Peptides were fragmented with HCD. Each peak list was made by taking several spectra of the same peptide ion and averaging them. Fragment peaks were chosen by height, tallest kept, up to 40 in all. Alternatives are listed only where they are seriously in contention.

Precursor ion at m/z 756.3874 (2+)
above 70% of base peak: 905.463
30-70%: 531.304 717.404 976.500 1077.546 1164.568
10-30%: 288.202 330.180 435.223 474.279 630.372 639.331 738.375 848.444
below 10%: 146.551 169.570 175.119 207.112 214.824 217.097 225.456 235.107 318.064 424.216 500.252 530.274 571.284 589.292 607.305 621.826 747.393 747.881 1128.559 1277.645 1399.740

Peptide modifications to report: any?
No modifications to list.

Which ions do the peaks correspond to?
y1 (175.119) | y2 (288.202) | y3 (474.279) | y4 (531.304) | y5 (630.372) | y6 (717.404) | y7 (848.444) | y8 (905.463) | y9 (976.500) | y10 (1077.546) | y11 (1164.568) | y12 (1277.645) | y12²⁺ (639.331) | b2 (235.107) | b4 (435.223) | b6 (607.305) | y10-H2O²⁺ (530.274) | b2-H2O (217.097) | b3-H2O (330.180) | b6-H2O (589.292) | a2 (207.112) | prec-NH3²⁺ (747.881)

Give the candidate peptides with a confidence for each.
{"FSLSTAGMSVGWIR": 0.99}

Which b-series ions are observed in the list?
b2, b4 and b6.

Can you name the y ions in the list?
y1, y2, y3, y4, y5, y6, y7, y8, y9, y10, y11 and y12.